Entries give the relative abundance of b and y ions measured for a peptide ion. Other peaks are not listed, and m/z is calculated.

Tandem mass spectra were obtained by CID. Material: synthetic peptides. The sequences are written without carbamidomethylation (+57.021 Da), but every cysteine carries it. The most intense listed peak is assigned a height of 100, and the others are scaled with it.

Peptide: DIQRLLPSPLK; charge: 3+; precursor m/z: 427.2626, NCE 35
mass=147.113, height=1 y(1);
mass=179.128, height=1 y(3) 2+;
mass=229.118, height=2 b(2);
mass=257.143, height=1 b(4) 2+;
mass=260.197, height=1 y(2);
mass=271.171, height=10 y(5) 2+;
mass=313.685, height=16 b(5) 2+;
mass=327.713, height=1 y(6) 2+;
mass=357.177, height=18 b(3);
mass=357.250, height=18 y(3);
mass=370.227, height=71 b(6) 2+;
mass=384.255, height=1 y(7) 2+;
mass=444.282, height=1 y(4);
mass=462.269, height=1 b(8) 2+;
mass=462.305, height=1 y(8) 2+;
mass=513.278, height=2 b(4);
mass=526.335, height=18 y(9) 2+;
mass=541.334, height=100 y(5);
mass=567.338, height=1 b(10) 2+;
mass=582.877, height=1 y(10) 2+;
mass=626.362, height=21 b(5);
mass=654.419, height=1 y(6);
mass=739.446, height=5 b(6);
mass=767.503, height=1 y(7);
mass=836.499, height=1 b(7);
mass=1020.584, height=1 b(9)

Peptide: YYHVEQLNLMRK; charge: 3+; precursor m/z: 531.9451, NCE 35
mass=274.173, height=1 y(4) 2+;
mass=282.134, height=1 b(4) 2+;
mass=303.214, height=2 y(2);
mass=327.134, height=5 b(2);
mass=331.194, height=3 y(5) 2+;
mass=346.656, height=1 b(5) 2+;
mass=410.685, height=3 b(6) 2+;
mass=434.254, height=7 y(3);
mass=451.766, height=4 y(7) 2+;
mass=464.193, height=9 b(3);
mass=467.227, height=2 b(7) 2+;
mass=516.287, height=12 y(8) 2+;
mass=524.248, height=7 b(8) 2+;
mass=547.338, height=7 y(4);
mass=563.261, height=3 b(4);
mass=565.821, height=31 y(9) 2+;
mass=580.790, height=1 b(9) 2+;
mass=634.351, height=100 y(10) 2+;
mass=646.311, height=1 b(10) 2+;
mass=661.381, height=9 y(5);
mass=692.304, height=2 b(5);
mass=724.361, height=5 b(11) 2+;
mass=774.465, height=2 y(6);
mass=820.362, height=5 b(6);
mass=902.524, height=1 y(7);
mass=933.446, height=3 b(7);
mass=1031.567, height=1 y(8);
mass=1047.489, height=1 b(8);
mass=1130.635, height=1 y(9);
mass=1160.573, height=1 b(9)

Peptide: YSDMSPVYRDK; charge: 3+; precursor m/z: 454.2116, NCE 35
mass=147.113, height=1 y(1);
mass=251.103, height=12 b(2);
mass=262.140, height=1 y(2);
mass=366.130, height=3 b(3);
mass=389.216, height=4 y(6) 2+;
mass=418.241, height=1 y(3);
mass=432.732, height=11 y(7) 2+;
mass=497.170, height=1 b(4);
mass=498.253, height=17 y(8) 2+;
mass=550.247, height=1 b(9) 2+;
mass=555.766, height=100 y(9) 2+;
mass=581.304, height=3 y(4);
mass=584.202, height=1 b(5);
mass=599.282, height=85 y(10) 2+;
mass=607.761, height=3 b(10) 2+;
mass=680.373, height=1 y(5);
mass=681.255, height=1 b(6);
mass=777.425, height=2 y(6);
mass=780.323, height=1 b(7);
mass=864.457, height=2 y(7);
mass=995.498, height=1 y(8)

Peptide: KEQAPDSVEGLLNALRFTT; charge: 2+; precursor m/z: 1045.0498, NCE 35
mass=368.182, height=7 y(3);
mass=386.203, height=3 b(3);
mass=457.241, height=17 b(4);
mass=521.246, height=1 b(10) 2+;
mass=524.283, height=21 y(4);
mass=553.322, height=1 y(10) 2+;
mass=554.293, height=2 b(5);
mass=634.330, height=3 b(12) 2+;
mass=637.367, height=15 y(5);
mass=667.377, height=1 y(12) 2+;
mass=669.320, height=53 b(6);
mass=691.352, height=3 b(13) 2+;
mass=708.404, height=20 y(6);
mass=726.870, height=1 b(14) 2+;
mass=756.352, height=4 b(7);
mass=768.407, height=1 y(14) 2+;
mass=783.412, height=2 b(15) 2+;
mass=816.933, height=5 y(15) 2+;
mass=822.447, height=41 y(7);
mass=852.452, height=7 y(16) 2+;
mass=855.421, height=16 b(8);
mass=861.463, height=30 b(16) 2+;
mass=916.481, height=6 y(17) 2+;
mass=934.997, height=8 b(17) 2+;
mass=935.531, height=61 y(8);
mass=981.002, height=3 y(18) 2+;
mass=984.463, height=29 b(9);
mass=985.521, height=81 b(18) 2+;
mass=1041.485, height=1 b(10);
mass=1048.615, height=5 y(9);
mass=1105.636, height=81 y(10);
mass=1154.569, height=13 b(11);
mass=1234.679, height=55 y(11);
mass=1267.653, height=17 b(12);
mass=1333.747, height=15 y(12);
mass=1381.696, height=9 b(13);
mass=1420.779, height=89 y(13);
mass=1452.733, height=6 b(14);
mass=1535.806, height=6 y(14);
mass=1565.817, height=9 b(15);
mass=1632.859, height=100 y(15);
mass=1703.896, height=21 y(16);
mass=1721.918, height=1 b(16);
mass=1831.955, height=3 y(17);
mass=1868.986, height=1 b(17);
mass=1960.997, height=3 y(18)

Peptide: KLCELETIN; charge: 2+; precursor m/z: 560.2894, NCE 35
mass=242.186, height=1 b(2);
mass=246.145, height=4 y(2);
mass=266.133, height=1 b(4) 2+;
mass=347.193, height=8 y(3);
mass=387.197, height=1 b(6) 2+;
mass=402.217, height=3 b(3);
mass=437.721, height=5 b(7) 2+;
mass=476.235, height=22 y(4);
mass=494.263, height=42 b(8) 2+;
mass=531.260, height=12 b(4);
mass=589.319, height=4 y(5);
mass=644.344, height=22 b(5);
mass=718.362, height=3 y(6);
mass=773.386, height=25 b(6);
mass=874.434, height=22 b(7);
mass=878.392, height=3 y(7);
mass=987.518, height=100 b(8);
mass=991.477, height=1 y(8)

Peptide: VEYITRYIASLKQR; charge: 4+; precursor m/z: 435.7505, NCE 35
mass=152.092, height=1 y(2) 2+;
mass=175.119, height=1 y(1);
mass=211.134, height=1 y(5) 3+;
mass=216.140, height=1 y(3) 2+;
mass=229.118, height=5 b(2);
mass=234.813, height=1 y(6) 3+;
mass=272.508, height=1 y(7) 3+;
mass=272.682, height=1 y(4) 2+;
mass=303.178, height=1 y(2);
mass=316.198, height=1 y(5) 2+;
mass=351.716, height=1 y(6) 2+;
mass=378.896, height=1 y(9) 3+;
mass=381.711, height=1 b(6) 2+;
mass=392.182, height=1 b(3);
mass=408.259, height=1 y(7) 2+;
mass=412.579, height=2 y(10) 3+;
mass=431.272, height=1 y(3);
mass=450.273, height=4 y(11) 3+;
mass=463.243, height=1 b(7) 2+;
mass=489.790, height=1 y(8) 2+;
mass=505.266, height=100 b(4);
mass=519.785, height=1 b(8) 2+;
mass=522.628, height=1 b(13) 3+;
mass=544.357, height=1 y(4);
mass=547.642, height=34 y(13) 3+;
mass=555.303, height=1 b(9) 2+;
mass=567.841, height=1 y(9) 2+;
mass=598.819, height=1 b(10) 2+;
mass=606.313, height=1 b(5);
mass=618.365, height=1 y(10) 2+;
mass=631.389, height=1 y(5);
mass=655.361, height=1 b(11) 2+;
mass=674.907, height=1 y(11) 2+;
mass=702.426, height=1 y(6);
mass=719.409, height=1 b(12) 2+;
mass=756.438, height=1 y(12) 2+;
mass=762.414, height=1 b(6);
mass=783.438, height=1 b(13) 2+;
mass=925.478, height=1 b(7);
mass=1196.631, height=1 b(10)

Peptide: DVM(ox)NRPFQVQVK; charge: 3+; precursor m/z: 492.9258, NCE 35
mass=147.113, height=1 y(1);
mass=215.103, height=9 b(2);
mass=237.158, height=1 y(4) 2+;
mass=246.181, height=1 y(2);
mass=316.645, height=2 b(5) 2+;
mass=362.138, height=4 b(3);
mass=374.240, height=1 y(3);
mass=423.248, height=2 y(7) 2+;
mass=473.308, height=3 y(4);
mass=476.181, height=1 b(4);
mass=501.298, height=2 y(8) 2+;
mass=502.735, height=1 b(8) 2+;
mass=552.269, height=1 b(9) 2+;
mass=558.320, height=29 y(9) 2+;
mass=601.367, height=3 y(5);
mass=616.298, height=1 b(10) 2+;
mass=631.837, height=100 y(10) 2+;
mass=632.282, height=100 b(5);
mass=665.832, height=1 b(11) 2+;
mass=748.435, height=1 y(6);
mass=845.488, height=3 y(7);
mass=876.403, height=1 b(7);
mass=1103.530, height=1 b(9)

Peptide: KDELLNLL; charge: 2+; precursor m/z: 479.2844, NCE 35
mass=244.129, height=3 b(2);
mass=245.186, height=20 y(2);
mass=300.174, height=1 b(5) 2+;
mass=357.195, height=8 b(6) 2+;
mass=359.229, height=32 y(3);
mass=373.172, height=4 b(3);
mass=413.737, height=72 b(7) 2+;
mass=472.313, height=7 y(4);
mass=486.256, height=10 b(4);
mass=585.397, height=4 y(5);
mass=599.340, height=73 b(5);
mass=713.383, height=73 b(6);
mass=714.440, height=25 y(6);
mass=826.467, height=100 b(7);
mass=829.467, height=1 y(7)

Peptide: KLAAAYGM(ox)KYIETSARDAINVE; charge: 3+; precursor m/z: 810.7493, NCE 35
mass=242.186, height=1 b(2);
mass=247.129, height=2 y(2);
mass=313.223, height=2 b(3);
mass=338.195, height=1 b(7) 2+;
mass=361.172, height=3 y(3);
mass=384.261, height=2 b(4);
mass=444.233, height=1 y(8) 2+;
mass=455.298, height=3 b(5);
mass=474.256, height=2 y(4);
mass=538.273, height=2 y(10) 2+;
mass=545.293, height=1 y(5);
mass=557.292, height=4 b(10) 2+;
mass=602.794, height=2 y(11) 2+;
mass=613.834, height=7 b(11) 2+;
mass=618.361, height=6 b(6);
mass=659.336, height=2 y(12) 2+;
mass=660.320, height=3 y(6);
mass=675.382, height=4 b(7);
mass=678.355, height=8 b(12) 2+;
mass=728.879, height=100 b(13) 2+;
mass=740.868, height=7 y(13) 2+;
mass=772.395, height=5 b(14) 2+;
mass=816.421, height=2 y(7);
mass=822.418, height=2 b(8);
mass=878.433, height=3 y(15) 2+;
mass=885.964, height=5 b(16) 2+;
mass=887.458, height=6 y(8);
mass=943.477, height=12 b(17) 2+;
mass=950.513, height=6 b(9);
mass=974.490, height=8 y(9);
mass=978.996, height=12 b(18) 2+;
mass=988.475, height=5 y(17) 2+;
mass=1023.994, height=3 y(18) 2+;
mass=1035.538, height=56 b(19) 2+;
mass=1059.512, height=65 y(19) 2+;
mass=1075.538, height=5 y(10);
mass=1092.560, height=91 b(20) 2+;
mass=1095.031, height=12 y(20) 2+;
mass=1113.576, height=1 b(10);
mass=1142.094, height=45 b(21) 2+;
mass=1151.573, height=26 y(21) 2+;
mass=1204.580, height=5 y(11);
mass=1226.660, height=1 b(11);
mass=1317.664, height=1 y(12);
mass=1355.703, height=1 b(12);
mass=1480.728, height=1 y(13);
mass=1543.782, height=1 b(14);
mass=1608.823, height=1 y(14)

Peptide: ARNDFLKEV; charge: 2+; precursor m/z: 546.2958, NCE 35
mass=228.146, height=1 b(2);
mass=229.111, height=16 b(4) 2+;
mass=247.129, height=3 y(2);
mass=302.646, height=1 b(5) 2+;
mass=318.192, height=1 y(5) 2+;
mass=342.188, height=1 b(3);
mass=359.188, height=1 b(6) 2+;
mass=375.224, height=10 y(3);
mass=423.235, height=5 b(7) 2+;
mass=432.727, height=1 y(7) 2+;
mass=457.215, height=20 b(4);
mass=487.756, height=100 b(8) 2+;
mass=510.777, height=1 y(8) 2+;
mass=604.284, height=9 b(5);
mass=635.376, height=9 y(5);
mass=717.368, height=58 b(6);
mass=750.403, height=1 y(6);
mass=845.463, height=40 b(7);
mass=864.446, height=1 y(7);
mass=974.505, height=1 b(8);
mass=1020.547, height=1 y(8)

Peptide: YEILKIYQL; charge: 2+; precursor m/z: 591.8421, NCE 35
mass=260.160, height=12 y(2);
mass=293.113, height=86 b(2);
mass=324.192, height=1 b(5) 2+;
mass=389.247, height=4 y(6) 2+;
mass=406.197, height=41 b(3);
mass=423.224, height=15 y(3);
mass=445.789, height=5 y(7) 2+;
mass=462.265, height=2 b(7) 2+;
mass=510.310, height=2 y(8) 2+;
mass=519.281, height=30 b(4);
mass=526.295, height=57 b(8) 2+;
mass=536.308, height=10 y(4);
mass=647.376, height=15 b(5);
mass=664.403, height=40 y(5);
mass=760.460, height=23 b(6);
mass=777.487, height=54 y(6);
mass=890.571, height=100 y(7);
mass=923.524, height=58 b(7);
mass=1019.614, height=2 y(8);
mass=1051.582, height=21 b(8)

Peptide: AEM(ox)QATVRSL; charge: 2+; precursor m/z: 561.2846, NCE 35
mass=201.087, height=3 b(2);
mass=219.134, height=13 y(2);
mass=288.179, height=1 y(5) 2+;
mass=348.122, height=12 b(3);
mass=375.235, height=84 y(3);
mass=461.245, height=100 y(8) 2+;
mass=474.303, height=39 y(4);
mass=476.181, height=13 b(4);
mass=495.737, height=59 b(9) 2+;
mass=525.766, height=6 y(9) 2+;
mass=547.218, height=23 b(5);
mass=575.351, height=75 y(5);
mass=646.388, height=40 y(6);
mass=648.266, height=15 b(6);
mass=747.334, height=18 b(7);
mass=774.447, height=36 y(7);
mass=903.435, height=33 b(8);
mass=921.482, height=12 y(8);
mass=990.467, height=2 b(9);
mass=1050.525, height=1 y(9)

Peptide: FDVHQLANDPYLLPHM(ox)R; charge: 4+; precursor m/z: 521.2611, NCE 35
mass=175.119, height=2 y(1);
mass=186.094, height=2 y(4) 3+;
mass=230.110, height=8 y(3) 2+;
mass=250.119, height=1 b(4) 2+;
mass=261.483, height=19 y(6) 3+;
mass=263.103, height=16 b(2);
mass=278.637, height=27 y(4) 2+;
mass=314.148, height=4 b(5) 2+;
mass=322.154, height=3 y(2);
mass=335.179, height=6 y(5) 2+;
mass=348.188, height=65 y(8) 3+;
mass=362.171, height=3 b(3);
mass=370.690, height=7 b(6) 2+;
mass=386.531, height=12 y(9) 3+;
mass=406.208, height=22 b(7) 2+;
mass=424.545, height=13 y(10) 3+;
mass=448.224, height=7 y(11) 3+;
mass=459.213, height=22 y(3);
mass=463.230, height=21 b(8) 2+;
mass=473.252, height=21 y(7) 2+;
mass=499.230, height=19 b(4);
mass=521.779, height=1 y(8) 2+;
mass=528.605, height=1 y(13) 3+;
mass=556.266, height=100 y(4);
mass=569.270, height=7 b(10) 2+;
mass=574.291, height=7 y(14) 3+;
mass=579.292, height=23 y(9) 2+;
mass=587.630, height=2 b(15) 3+;
mass=607.314, height=79 y(15) 3+;
mass=627.289, height=12 b(5);
mass=636.314, height=95 y(10) 2+;
mass=636.642, height=95 b(16) 3+;
mass=645.656, height=36 y(16) 3+;
mass=650.801, height=15 b(11) 2+;
mass=669.350, height=46 y(5);
mass=671.832, height=17 y(11) 2+;
mass=707.344, height=23 b(12) 2+;
mass=728.374, height=5 y(12) 2+;
mass=740.373, height=15 b(6);
mass=763.886, height=3 b(13) 2+;
mass=782.434, height=16 y(6);
mass=792.404, height=3 y(13) 2+;
mass=811.410, height=22 b(7);
mass=812.412, height=12 b(14) 2+;
mass=860.933, height=1 y(14) 2+;
mass=910.467, height=1 y(15) 2+;
mass=925.453, height=4 b(8);
mass=945.497, height=3 y(7);
mass=954.459, height=1 b(16) 2+;
mass=1040.480, height=8 b(9);
mass=1042.550, height=2 y(8);
mass=1137.532, height=1 b(10);
mass=1300.596, height=1 b(11)

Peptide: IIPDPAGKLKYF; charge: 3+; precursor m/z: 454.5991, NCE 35
mass=166.086, height=1 y(1);
mass=227.175, height=13 b(2);
mass=229.126, height=1 y(3) 2+;
mass=329.150, height=1 y(2);
mass=396.734, height=1 b(8) 2+;
mass=413.745, height=1 y(7) 2+;
mass=439.255, height=1 b(4);
mass=462.271, height=3 y(8) 2+;
mass=519.785, height=1 y(9) 2+;
mass=568.311, height=100 y(10) 2+;
mass=598.856, height=1 b(11) 2+;
mass=624.853, height=1 y(11) 2+;
mass=664.366, height=1 b(7);
mass=698.424, height=1 y(5);
mass=755.445, height=1 y(6);
mass=826.482, height=1 y(7);
mass=923.535, height=1 y(8)